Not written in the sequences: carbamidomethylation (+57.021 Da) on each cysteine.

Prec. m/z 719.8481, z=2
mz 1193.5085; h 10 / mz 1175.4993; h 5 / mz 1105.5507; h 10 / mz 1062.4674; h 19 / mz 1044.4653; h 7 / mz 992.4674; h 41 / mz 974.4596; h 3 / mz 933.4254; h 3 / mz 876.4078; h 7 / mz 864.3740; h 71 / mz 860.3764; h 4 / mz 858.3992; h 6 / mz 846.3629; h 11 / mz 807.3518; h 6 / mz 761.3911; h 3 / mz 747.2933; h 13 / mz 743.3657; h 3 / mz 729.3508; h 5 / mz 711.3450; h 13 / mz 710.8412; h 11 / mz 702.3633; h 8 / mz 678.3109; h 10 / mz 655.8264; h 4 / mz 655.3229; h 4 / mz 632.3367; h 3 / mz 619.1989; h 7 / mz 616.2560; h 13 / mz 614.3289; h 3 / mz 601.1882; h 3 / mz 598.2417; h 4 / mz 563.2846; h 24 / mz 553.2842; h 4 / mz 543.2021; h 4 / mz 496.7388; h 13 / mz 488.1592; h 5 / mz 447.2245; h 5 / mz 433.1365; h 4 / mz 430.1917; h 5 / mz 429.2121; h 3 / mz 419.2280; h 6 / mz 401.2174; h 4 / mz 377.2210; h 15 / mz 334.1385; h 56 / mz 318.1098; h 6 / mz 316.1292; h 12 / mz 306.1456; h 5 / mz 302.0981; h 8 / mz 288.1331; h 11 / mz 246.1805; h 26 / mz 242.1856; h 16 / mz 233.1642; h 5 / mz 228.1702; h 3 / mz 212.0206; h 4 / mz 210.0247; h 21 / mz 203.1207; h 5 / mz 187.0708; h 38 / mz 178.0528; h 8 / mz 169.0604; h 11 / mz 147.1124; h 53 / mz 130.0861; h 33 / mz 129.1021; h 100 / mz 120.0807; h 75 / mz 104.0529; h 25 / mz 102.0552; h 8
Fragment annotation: a1 102.0552 | Imm-M 104.0529 | Imm-F 120.0807 | y1-H2O 129.1021 | y1-NH3 130.0861 | y1 147.1124 | b2-H2O 169.0604 | b2 187.0708 | y2-H2O 228.1702 | internal LK 242.1856 | y2 246.1805 | internal GED 302.0981 | a3 306.1456 | b3-H2O 316.1292 | internal GEM 318.1098 | b3 334.1385 | y3 377.2210 | a4 419.2280 | b4-H2O 429.2121 | b8-NH3^2+ 430.1917 | internal DGEM 433.1365 | b4 447.2245 | y9^2+ 496.7388 | y10^2+ 553.2842 | y5 563.2846 | b6-H2O 614.3289 | b6 632.3367 | y12^2+ 655.3229 | y12^2+ M+1 655.8264 | y6 678.3109 | precursor-H2O^2+ 710.8412 | precursor-H2O^2+ M+1 711.3450 | b7-H2O 743.3657 | y7 807.3518 | y8-H2O 846.3629 | b8-H2O 858.3992 | y8 864.3740 | b8 876.4078 | b9 933.4254 | y9-H2O 974.4596 | y9 992.4674 | b10-H2O 1044.4653 | b10 1062.4674 | y10 1105.5507 | b11-H2O 1175.4993 | b11 1193.5085
Top hit: EGFLKGEDGEMVK 0.99
Molecular formula: C62H99N15O22S
Intensity explained: 86%
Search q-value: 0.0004
Protein: Caspase-14 (CASP14, P31944)
Species: Homo sapiens
Measured neutral mass: 1437.682 Da

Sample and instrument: The sample was obtained from Homo sapiens. Cleaved with trypsin. The peptide ions were fragmented by HCD; the mass spectrometer was Q Exactive Plus.